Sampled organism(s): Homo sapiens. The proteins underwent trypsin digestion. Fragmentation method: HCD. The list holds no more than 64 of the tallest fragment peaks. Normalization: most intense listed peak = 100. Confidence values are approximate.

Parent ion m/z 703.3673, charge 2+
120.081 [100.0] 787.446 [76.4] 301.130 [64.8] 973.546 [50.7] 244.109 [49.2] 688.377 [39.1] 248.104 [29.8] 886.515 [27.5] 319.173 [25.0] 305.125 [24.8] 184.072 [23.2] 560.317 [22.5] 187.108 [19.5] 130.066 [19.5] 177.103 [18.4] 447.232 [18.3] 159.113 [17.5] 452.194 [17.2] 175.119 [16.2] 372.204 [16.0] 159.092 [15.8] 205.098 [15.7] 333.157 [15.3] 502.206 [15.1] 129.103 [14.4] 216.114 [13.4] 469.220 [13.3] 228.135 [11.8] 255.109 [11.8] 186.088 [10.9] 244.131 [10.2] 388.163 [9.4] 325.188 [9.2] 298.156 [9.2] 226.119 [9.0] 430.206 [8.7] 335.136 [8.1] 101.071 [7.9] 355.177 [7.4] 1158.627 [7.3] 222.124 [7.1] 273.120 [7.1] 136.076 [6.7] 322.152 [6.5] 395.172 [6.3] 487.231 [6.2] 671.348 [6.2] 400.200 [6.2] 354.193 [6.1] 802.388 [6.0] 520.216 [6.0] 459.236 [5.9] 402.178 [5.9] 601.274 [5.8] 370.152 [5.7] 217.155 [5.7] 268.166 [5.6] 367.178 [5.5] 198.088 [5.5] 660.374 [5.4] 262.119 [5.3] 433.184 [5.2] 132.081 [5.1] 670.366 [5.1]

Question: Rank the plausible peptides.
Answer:
- (+43.01)-GFGQSVVQLQGSR - near certain, 99%

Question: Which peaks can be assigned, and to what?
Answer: [(101.071, "imm Q"), (120.081, "imm F"), (159.113, "SV-CO internal"), (175.119, "y1"), (177.103, "FG-CO internal"), (186.088, "GQ internal"), (187.108, "SV internal"), (205.098, "FG internal"), (228.135, "VQ internal"), (248.104, "b2"), (255.109, "GQS-H2O internal"), (273.120, "GQS internal"), (305.125, "b3"), (319.173, "y3"), (333.157, "FGQ internal"), (430.206, "y4-NH3"), (433.184, "b4"), (447.232, "y4"), (502.206, "b5-H2O"), (520.216, "b5"), (560.317, "y5"), (601.274, "b6-H2O"), (670.366, "y6-H2O"), (671.348, "y6-NH3"), (688.377, "y6"), (787.446, "y7"), (886.515, "y8"), (973.546, "y9"), (1158.627, "y11")]

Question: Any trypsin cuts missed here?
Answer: No, none.

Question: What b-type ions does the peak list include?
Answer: b2, b3, b4 and b5.

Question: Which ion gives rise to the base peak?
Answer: Identity of m/z 120.081: imm F - the immonium ion of phenylalanine.